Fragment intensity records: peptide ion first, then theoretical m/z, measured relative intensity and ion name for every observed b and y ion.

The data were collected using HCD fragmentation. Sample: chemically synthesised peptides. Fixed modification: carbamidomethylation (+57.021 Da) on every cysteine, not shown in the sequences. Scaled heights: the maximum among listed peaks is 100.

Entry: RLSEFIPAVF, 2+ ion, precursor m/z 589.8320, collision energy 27
[166.086, 20.0] (y1)
[265.155, 16.0] (y2)
[373.713, 7.0] (b6(2+))
[422.240, 25.0] (b7(2+))
[433.245, 27.0] (y4)
[457.758, 8.0] (b8(2+))
[486.267, 1.0] (b4)
[507.293, 2.0] (b9(2+))
[633.336, 11.0] (b5)
[746.420, 100.0] (b6)
[914.509, 79.0] (b8)
[1013.578, 27.0] (b9)

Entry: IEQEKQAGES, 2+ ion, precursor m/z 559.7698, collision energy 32
[106.050, 31.0] (y1)
[235.092, 4.0] (y2)
[243.134, 100.0] (b2)
[371.193, 18.0] (b3)
[438.707, 8.0] (y8(2+))
[491.210, 9.0] (y5)
[500.235, 13.0] (b4)
[503.228, 9.0] (y9(2+))
[619.305, 38.0] (y6)
[748.347, 30.0] (y7)
[756.389, 12.0] (b6)
[827.426, 15.0] (b7)
[876.406, 60.0] (y8)
[884.447, 19.0] (b8)
[1005.448, 36.0] (y9)
[1013.490, 11.0] (b9)

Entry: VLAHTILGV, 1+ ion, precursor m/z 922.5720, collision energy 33
[213.160, 7.0] (b2)
[284.197, 3.0] (b3)
[288.192, 4.0] (y3)
[421.256, 43.0] (b4)
[522.303, 100.0] (b5)
[635.388, 44.0] (b6)
[639.382, 11.0] (y6)
[710.420, 4.0] (y7)
[748.472, 21.0] (b7)
[805.493, 7.0] (b8)
[823.504, 2.0] (y8)

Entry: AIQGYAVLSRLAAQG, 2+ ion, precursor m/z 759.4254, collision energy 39
[185.128, 36.0] (b2)
[204.098, 19.0] (y2)
[275.135, 8.0] (y3)
[313.187, 15.0] (b3)
[346.172, 3.0] (y4)
[370.208, 19.0] (b4)
[459.256, 3.0] (y5)
[533.272, 6.0] (b5)
[604.309, 4.0] (b6)
[615.357, 16.0] (y6)
[702.389, 49.0] (y7)
[703.377, 11.0] (b7)
[815.473, 88.0] (y8)
[816.461, 19.0] (b8)
[914.542, 63.0] (y9)
[985.579, 100.0] (y10)
[1059.595, 13.0] (b10)
[1148.642, 31.0] (y11)
[1172.679, 5.0] (b11)
[1205.664, 84.0] (y12)
[1243.716, 8.0] (b12)
[1314.753, 7.0] (b13)
[1333.722, 18.0] (y13)

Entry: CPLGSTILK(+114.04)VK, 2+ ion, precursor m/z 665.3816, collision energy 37
[147.113, 22.0] (y1)
[246.181, 26.0] (y2)
[258.091, 23.0] (b2)
[371.175, 100.0] (b3)
[428.196, 10.0] (b4)
[488.319, 50.0] (y3)
[585.366, 10.0] (y10(2+))
[601.403, 42.0] (y4)
[714.487, 10.0] (y5)
[729.360, 6.0] (b7)
[815.535, 19.0] (y6)
[842.444, 8.0] (b8)
[902.567, 21.0] (y7)
[959.588, 78.0] (y8)
[1072.672, 32.0] (y9)

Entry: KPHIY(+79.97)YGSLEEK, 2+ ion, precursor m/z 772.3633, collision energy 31
[147.113, 18.0] (y1)
[226.155, 33.0] (b2)
[276.155, 21.0] (y2)
[363.214, 8.0] (b3)
[405.198, 8.0] (y3)
[476.298, 10.0] (b4)
[513.726, 3.0] (b8(2+))
[518.282, 3.0] (y4)
[570.268, 6.0] (b9(2+))
[634.789, 7.0] (b10(2+))
[659.789, 100.0] (y10(2+))
[662.336, 7.0] (y6)
[699.310, 3.0] (b11(2+))
[708.316, 41.0] (y11(2+))
[1026.444, 3.0] (b8)
[1068.429, 44.0] (y8)
[1139.529, 8.0] (b9)
[1181.513, 29.0] (y9)
[1268.571, 16.0] (b10)
[1318.572, 29.0] (y10)
[1397.614, 10.0] (b11)
[1415.624, 6.0] (y11)

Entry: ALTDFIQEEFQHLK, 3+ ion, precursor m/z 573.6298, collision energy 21
[185.128, 17.0] (b2)
[286.176, 2.0] (b3)
[529.767, 1.0] (y8(2+))
[586.309, 3.0] (y9(2+))
[659.843, 8.0] (y10(2+))
[672.383, 2.0] (y5)
[717.357, 12.0] (y11(2+))
[767.880, 100.0] (y12(2+))
[801.425, 1.0] (y6)
[824.422, 3.0] (y13(2+))
[930.468, 2.0] (y7)
[1058.526, 1.0] (y8)

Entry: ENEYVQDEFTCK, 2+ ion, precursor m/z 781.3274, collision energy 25
[147.113, 7.0] (y1)
[244.093, 24.0] (b2)
[307.143, 19.0] (y2)
[373.135, 43.0] (b3)
[408.191, 26.0] (y3)
[464.197, 3.0] (y7(2+))
[513.732, 3.0] (y8(2+))
[536.199, 19.0] (b4)
[555.260, 20.0] (y4)
[595.263, 5.0] (y9(2+))
[635.267, 14.0] (b5)
[659.785, 3.0] (y10(2+))
[684.302, 18.0] (y5)
[716.806, 2.0] (y11(2+))
[763.326, 5.0] (b6)
[799.329, 50.0] (y6)
[878.353, 1.0] (b7)
[927.388, 100.0] (y7)
[1007.395, 2.0] (b8)
[1026.456, 71.0] (y8)
[1154.464, 1.0] (b9)
[1189.519, 36.0] (y9)
[1318.562, 16.0] (y10)

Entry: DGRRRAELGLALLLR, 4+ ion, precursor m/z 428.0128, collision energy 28
[175.119, 15.0] (y1)
[201.147, 6.0] (y3(2+))
[257.689, 10.0] (y4(2+))
[281.151, 3.0] (b7(3+))
[288.203, 42.0] (y2)
[293.208, 3.0] (y5(2+))
[337.853, 13.0] (b9(3+))
[375.548, 12.0] (b10(3+))
[399.227, 22.0] (b11(3+))
[401.287, 100.0] (y3)
[436.921, 2.0] (b12(3+))
[506.276, 60.0] (b9(2+))
[514.371, 52.0] (y4)
[562.818, 56.0] (b10(2+))
[585.408, 26.0] (y5)
[598.336, 72.0] (b11(2+))
[654.878, 17.0] (b12(2+))

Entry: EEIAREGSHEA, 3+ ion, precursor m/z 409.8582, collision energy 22
[259.092, 2.0] (b2)
[393.180, 30.0] (y7(2+))
[428.699, 100.0] (y8(2+))
[443.188, 1.0] (y4)
[485.241, 49.0] (y9(2+))
[500.210, 4.0] (y5)
[549.762, 5.0] (y10(2+))
[629.253, 2.0] (y6)

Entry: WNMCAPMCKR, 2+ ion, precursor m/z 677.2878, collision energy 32
[175.119, 19.0] (y1)
[301.130, 56.0] (b2)
[303.214, 4.0] (y2)
[346.173, 5.0] (y5(2+))
[381.691, 2.0] (y6(2+))
[432.170, 16.0] (b3)
[461.706, 8.0] (y7(2+))
[463.245, 7.0] (y3)
[527.227, 20.0] (y8(2+))
[584.248, 17.0] (y9(2+))
[590.232, 2.0] (b9(2+))
[592.201, 1.0] (b4)
[594.285, 4.0] (y4)
[663.238, 3.0] (b5)
[691.338, 100.0] (y5)
[762.375, 53.0] (y6)
[922.406, 59.0] (y7)
[1053.446, 57.0] (y8)
[1167.489, 19.0] (y9)
[1179.457, 10.0] (b9)

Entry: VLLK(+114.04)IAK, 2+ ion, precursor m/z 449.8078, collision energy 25
[147.113, 9.0] (y1)
[213.160, 49.0] (b2)
[218.150, 9.0] (y2)
[326.244, 4.0] (b3)
[331.234, 10.0] (y3)
[343.732, 12.0] (y5(2+))
[400.274, 12.0] (y6(2+))
[568.382, 3.0] (b4)
[573.372, 25.0] (y4)
[681.466, 3.0] (b5)
[686.456, 100.0] (y5)
[752.503, 5.0] (b6)
[799.540, 20.0] (y6)

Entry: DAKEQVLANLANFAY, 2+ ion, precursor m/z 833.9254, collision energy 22
[182.081, 7.0] (y1)
[253.118, 17.0] (y2)
[315.166, 3.0] (b3)
[400.187, 15.0] (y3)
[444.209, 4.0] (b4)
[514.230, 12.0] (y4)
[541.796, 5.0] (b10(2+))
[572.267, 9.0] (b5)
[577.314, 8.0] (b11(2+))
[585.267, 11.0] (y5)
[634.336, 21.0] (b12(2+))
[671.336, 31.0] (b6)
[698.351, 9.0] (y6)
[707.870, 100.0] (b13(2+))
[740.893, 3.0] (y13(2+))
[743.388, 72.0] (b14(2+))
[784.420, 28.0] (b7)
[812.394, 17.0] (y7)
[855.457, 24.0] (b8)
[883.431, 15.0] (y8)
[969.500, 8.0] (b9)
[996.515, 13.0] (y9)
[1082.584, 11.0] (b10)
[1095.583, 3.0] (y10)
[1153.621, 13.0] (b11)
[1267.664, 9.0] (b12)
[1414.733, 2.0] (b13)